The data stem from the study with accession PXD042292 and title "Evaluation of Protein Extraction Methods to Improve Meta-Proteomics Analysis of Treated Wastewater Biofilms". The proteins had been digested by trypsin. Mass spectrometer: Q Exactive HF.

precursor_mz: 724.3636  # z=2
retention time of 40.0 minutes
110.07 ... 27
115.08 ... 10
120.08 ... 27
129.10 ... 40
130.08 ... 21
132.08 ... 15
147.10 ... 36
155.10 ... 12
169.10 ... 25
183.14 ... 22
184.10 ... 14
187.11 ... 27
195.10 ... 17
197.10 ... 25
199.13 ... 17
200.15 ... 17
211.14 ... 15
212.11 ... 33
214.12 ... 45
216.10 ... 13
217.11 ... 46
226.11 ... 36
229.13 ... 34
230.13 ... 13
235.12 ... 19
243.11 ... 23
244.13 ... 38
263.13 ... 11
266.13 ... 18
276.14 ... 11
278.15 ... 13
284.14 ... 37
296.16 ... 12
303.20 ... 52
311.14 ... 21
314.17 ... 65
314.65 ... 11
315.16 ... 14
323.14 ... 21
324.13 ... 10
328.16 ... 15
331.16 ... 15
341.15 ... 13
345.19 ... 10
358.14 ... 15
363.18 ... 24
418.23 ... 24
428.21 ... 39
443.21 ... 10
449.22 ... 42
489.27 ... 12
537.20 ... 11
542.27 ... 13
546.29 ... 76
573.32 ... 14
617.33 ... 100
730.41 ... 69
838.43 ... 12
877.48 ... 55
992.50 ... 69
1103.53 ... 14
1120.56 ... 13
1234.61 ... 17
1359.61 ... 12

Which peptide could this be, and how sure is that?
1) VNNQDFLAGADGVK (prob. 99%)

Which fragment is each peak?
303.20  y3
418.23  y4
489.27  y5
546.29  y6
617.33  y7
730.41  y8
877.48  y9
992.50  y10
1120.56  y11
1234.61  y12
214.12  b2
328.16  b3
1103.53  y11-NH3
311.14  b3-NH3
358.14  int NQD
120.08  immonium F

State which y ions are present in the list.
y3, y4, y5, y6, y7, y8, y9, y10, y11 and y12.

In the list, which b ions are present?
b2 and b3.